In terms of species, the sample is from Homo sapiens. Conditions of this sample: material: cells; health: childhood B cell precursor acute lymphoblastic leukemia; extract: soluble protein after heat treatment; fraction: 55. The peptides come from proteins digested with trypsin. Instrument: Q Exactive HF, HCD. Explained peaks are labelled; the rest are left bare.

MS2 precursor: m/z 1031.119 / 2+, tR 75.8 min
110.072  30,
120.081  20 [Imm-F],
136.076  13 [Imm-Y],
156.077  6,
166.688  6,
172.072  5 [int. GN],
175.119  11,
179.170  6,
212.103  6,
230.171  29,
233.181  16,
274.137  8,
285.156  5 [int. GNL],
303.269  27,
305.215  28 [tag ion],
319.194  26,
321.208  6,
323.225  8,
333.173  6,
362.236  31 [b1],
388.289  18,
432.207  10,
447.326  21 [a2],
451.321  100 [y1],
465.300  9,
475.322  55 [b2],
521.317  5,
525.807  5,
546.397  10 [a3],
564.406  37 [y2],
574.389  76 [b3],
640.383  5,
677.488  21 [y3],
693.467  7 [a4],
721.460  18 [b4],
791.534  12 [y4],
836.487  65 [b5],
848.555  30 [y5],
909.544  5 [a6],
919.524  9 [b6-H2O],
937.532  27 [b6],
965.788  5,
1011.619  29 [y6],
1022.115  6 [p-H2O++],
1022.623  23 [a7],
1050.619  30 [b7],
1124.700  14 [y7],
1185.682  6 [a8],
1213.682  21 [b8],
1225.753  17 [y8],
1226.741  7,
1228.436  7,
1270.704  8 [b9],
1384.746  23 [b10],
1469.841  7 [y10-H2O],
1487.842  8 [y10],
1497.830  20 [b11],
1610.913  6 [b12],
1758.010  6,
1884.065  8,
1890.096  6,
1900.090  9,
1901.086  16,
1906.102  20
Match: [+304.2071]-GLVFDTLYGNLLK[+304.2071]
Reliability: near certain, 99%
Next best: none in contention
Mods: a TMTpro tag on the N-terminus and a TMTpro tag on K13; Chemical formula: C85[13C]14H159N17[15N]4O25; Explained intensity: 71%; Bonds covered: 12 of 12; Source protein: Cytosolic purine 5'-nucleotidase (NT5C2, P49902); Residues: 99-111; Species: Homo sapiens; Measured neutral mass: 2060.223 Da